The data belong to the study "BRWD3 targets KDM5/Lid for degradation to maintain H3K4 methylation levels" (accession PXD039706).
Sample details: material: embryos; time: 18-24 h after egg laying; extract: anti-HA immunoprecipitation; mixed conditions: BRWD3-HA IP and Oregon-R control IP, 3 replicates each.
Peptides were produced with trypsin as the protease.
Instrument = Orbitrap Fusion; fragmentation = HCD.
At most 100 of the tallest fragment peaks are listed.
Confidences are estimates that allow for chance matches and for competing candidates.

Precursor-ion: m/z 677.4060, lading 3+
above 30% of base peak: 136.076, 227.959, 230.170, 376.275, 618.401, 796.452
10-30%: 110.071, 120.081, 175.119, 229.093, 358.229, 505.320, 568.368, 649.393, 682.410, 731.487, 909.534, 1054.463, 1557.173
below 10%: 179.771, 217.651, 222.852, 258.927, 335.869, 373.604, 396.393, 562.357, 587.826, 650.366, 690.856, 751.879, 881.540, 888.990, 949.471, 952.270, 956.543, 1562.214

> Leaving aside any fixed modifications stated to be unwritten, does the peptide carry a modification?
Yes; a TMT 6/10/11-plex tag on the N-terminus and a TMT 6/10/11-plex tag on K15.

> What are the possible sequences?
[+229.1629]-GAPIGGNILNYLLEK[+229.1629]
Estimated confidence: 0.99

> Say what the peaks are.
imm(Y) = 136.076, int. GGN = 229.093, intact tag = 230.170, b2 = 358.229, y1 = 376.275, y2 = 505.320, b4 = 568.368, y3 = 618.401, b6 = 682.410, y4 = 731.487, b7 = 796.452, a8 = 881.540, b8 = 909.534